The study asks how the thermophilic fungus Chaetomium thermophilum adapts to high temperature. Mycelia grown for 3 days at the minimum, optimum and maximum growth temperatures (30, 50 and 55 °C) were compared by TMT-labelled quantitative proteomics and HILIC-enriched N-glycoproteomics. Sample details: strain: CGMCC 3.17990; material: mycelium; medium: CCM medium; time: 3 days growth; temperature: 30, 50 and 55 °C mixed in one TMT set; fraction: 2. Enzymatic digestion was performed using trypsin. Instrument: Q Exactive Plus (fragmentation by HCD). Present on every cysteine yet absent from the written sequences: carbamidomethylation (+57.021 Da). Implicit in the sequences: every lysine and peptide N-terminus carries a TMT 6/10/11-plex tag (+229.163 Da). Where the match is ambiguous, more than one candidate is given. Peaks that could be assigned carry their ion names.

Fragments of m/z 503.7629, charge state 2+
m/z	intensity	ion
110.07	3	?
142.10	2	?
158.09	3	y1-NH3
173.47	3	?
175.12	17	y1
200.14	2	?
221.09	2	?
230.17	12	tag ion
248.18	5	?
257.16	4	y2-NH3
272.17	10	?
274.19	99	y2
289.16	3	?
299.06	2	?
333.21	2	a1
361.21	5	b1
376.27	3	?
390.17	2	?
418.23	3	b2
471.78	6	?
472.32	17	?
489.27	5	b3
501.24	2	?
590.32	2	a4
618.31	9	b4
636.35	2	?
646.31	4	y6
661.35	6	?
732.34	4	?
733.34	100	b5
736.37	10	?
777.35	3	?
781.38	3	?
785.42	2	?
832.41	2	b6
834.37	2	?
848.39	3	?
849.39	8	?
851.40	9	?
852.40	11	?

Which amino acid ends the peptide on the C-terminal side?
Arginine [R].

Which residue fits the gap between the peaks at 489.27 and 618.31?
The residue mass of glutamate (E) is 129.04, which matches the gap of 129.04.

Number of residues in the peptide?
It contains 7 residues.

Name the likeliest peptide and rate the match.
- MGAEDVR, near certain

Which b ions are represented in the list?
b1, b2, b3, b4, b5 and b6.

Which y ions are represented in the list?
y1, y2 and y6.

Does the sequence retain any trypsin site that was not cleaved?
The peptide contains none.